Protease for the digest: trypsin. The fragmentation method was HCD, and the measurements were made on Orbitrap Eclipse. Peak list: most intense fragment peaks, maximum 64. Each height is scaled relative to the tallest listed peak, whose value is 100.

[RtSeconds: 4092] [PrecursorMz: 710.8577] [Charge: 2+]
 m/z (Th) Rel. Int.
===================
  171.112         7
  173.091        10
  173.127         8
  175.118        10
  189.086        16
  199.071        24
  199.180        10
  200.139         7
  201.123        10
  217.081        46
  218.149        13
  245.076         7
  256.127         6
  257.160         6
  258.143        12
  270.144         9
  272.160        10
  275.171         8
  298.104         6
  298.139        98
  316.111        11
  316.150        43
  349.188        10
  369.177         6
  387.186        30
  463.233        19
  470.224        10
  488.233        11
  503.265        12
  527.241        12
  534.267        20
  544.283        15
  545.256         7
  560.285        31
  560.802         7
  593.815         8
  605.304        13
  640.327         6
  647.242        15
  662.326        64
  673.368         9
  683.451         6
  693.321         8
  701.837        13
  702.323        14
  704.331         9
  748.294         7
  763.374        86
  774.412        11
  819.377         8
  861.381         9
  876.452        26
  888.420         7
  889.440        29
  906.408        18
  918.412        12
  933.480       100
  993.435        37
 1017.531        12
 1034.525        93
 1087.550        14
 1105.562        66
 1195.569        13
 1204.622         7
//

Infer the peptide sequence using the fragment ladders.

With m/z 710.8577 and charge 2+, the precursor has a neutral mass of 1419.701 Da.

y ladder as read from the C-terminus, with water plus a proton (19.018) as the base:
y2 218.149: +199.131 = a gap consistent with A + K
y3 349.188: +131.039 = M
y4 463.233: +114.045 = N
y5 534.267: +71.034 = A
y6 605.304: +71.037 = A
y7 662.326: +57.022 = G
y8 763.374: +101.048 = T
y9 876.452: +113.078 = L/I
y10 933.480: +57.028 = G
y11 1034.525: +101.045 = T
y12 1105.562: +71.037 = A
y13 1204.622: +99.060 = V
Step from the final y ion to the whole peptide (MH+): 216.09 = a gap consistent with D + T, or E + S

b series read N-terminus first; origin at a proton (1.007):
b2 217.081: +216.074 = a gap consistent with D + T, or E + S
b3 316.150: +99.069 = V
b4 387.186: +71.036 = A
b5 488.233: +101.047 = T
b6 545.256: +57.023 = G

Together the steps give <gap 216.074>VATGLTGAANM<gap 199.131>, with each open stretch written as its mass. I and L are not distinguished.

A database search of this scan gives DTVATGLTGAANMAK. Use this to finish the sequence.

DT accounts for the 216.074 gap (calc. 216.075).
AK accounts for the 199.131 gap (calc. 199.132).
The whole peptide comes to 1419.703 Da, against 1419.701 measured.

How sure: very high
Labelled peaks:
int(VA)	171.112
int(AT)	173.091
a2	189.086
b2-H2O	199.071
y2-H2O	200.139
y2-NH3	201.123
b2	217.081
y2	218.149
int(TVA)	272.160
b3-H2O	298.139
b3	316.150
y3	349.188
b4-H2O	369.177
b4	387.186
y4	463.233
b5-H2O	470.224
b5	488.233
b6-H2O	527.241
y5	534.267
y12-H2O++	544.283
b6	545.256
y13-H2O++	593.815
y6	605.304
b7-H2O	640.327
y7	662.326
y8	763.374
y9	876.452
y10	933.480
y11	1034.525
y12-H2O	1087.550
y12	1105.562
y13	1204.622